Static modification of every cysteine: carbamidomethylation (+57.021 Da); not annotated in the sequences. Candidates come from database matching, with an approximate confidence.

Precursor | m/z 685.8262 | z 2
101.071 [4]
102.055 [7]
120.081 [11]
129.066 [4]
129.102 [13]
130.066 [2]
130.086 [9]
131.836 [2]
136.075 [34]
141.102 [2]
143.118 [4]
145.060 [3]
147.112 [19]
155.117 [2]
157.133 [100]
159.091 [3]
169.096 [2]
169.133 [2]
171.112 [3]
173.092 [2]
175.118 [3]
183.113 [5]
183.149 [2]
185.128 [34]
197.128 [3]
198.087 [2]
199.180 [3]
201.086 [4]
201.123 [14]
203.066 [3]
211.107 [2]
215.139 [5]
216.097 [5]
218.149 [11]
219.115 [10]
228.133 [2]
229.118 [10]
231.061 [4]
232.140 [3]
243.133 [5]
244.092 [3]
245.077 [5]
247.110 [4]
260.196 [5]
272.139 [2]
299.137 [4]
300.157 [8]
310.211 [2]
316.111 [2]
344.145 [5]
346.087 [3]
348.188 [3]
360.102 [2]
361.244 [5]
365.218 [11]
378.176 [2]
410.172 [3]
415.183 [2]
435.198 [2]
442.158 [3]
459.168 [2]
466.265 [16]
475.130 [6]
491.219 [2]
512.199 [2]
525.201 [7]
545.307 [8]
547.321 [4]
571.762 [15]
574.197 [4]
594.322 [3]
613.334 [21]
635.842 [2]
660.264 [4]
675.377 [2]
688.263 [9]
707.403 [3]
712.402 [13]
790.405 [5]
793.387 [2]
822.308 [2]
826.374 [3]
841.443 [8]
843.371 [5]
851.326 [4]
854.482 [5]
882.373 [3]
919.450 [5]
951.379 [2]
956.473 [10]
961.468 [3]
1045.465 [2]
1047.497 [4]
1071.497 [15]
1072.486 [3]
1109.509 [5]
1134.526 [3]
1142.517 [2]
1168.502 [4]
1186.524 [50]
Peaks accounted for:
102.06	imm. E
120.08	imm. F
129.10	y(1)-H2O
130.09	y(1)-NH3
147.11	y(1)
157.13	a(2)
185.13	b(2)
201.12	y(2)-NH3
203.07	internal DD-CO
218.15	y(2)
229.12	internal LD
231.06	internal DD
245.08	internal DE
300.16	b(3)
344.15	internal LDD
346.09	internal DDD
348.19	y(3)-NH3
360.10	internal DDE
365.22	y(3)
415.18	b(4)
459.17	internal LDDD
466.27	y(4)
475.13	internal DDDE
512.20	b(5)-H2O
613.33	y(5)
712.40	y(6)
841.44	y(7)
956.47	y(8)
1071.50	y(9)
1186.52	y(10)
Match: ALDDDEVFTFAK [99%]
Modified residues: none | Calculated monoisotopic mass: 1369.6402 Da | Share of listed intensity explained: 59% | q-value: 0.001 | Specificity: one end was not made by the enzyme | Residues the ladder does not order: A1-L2

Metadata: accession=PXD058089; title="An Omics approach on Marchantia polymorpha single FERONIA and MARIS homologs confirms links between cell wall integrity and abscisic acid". Species: Marchantia polymorpha. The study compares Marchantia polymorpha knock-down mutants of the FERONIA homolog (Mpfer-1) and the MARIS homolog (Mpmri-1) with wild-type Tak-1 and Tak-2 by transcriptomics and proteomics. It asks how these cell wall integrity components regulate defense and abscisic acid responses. Recorded for this sample: run type: fraction series; material: thallus with rhizoids; pooled conditions: Tak-1, Tak-2, Mpfer-1, Mpmri-1; extract: strong cation exchange fractionation; fraction: SCX fraction 5. The digestion used trypsin. Recorded with HCD fragmentation (instrument: Q Exactive Plus).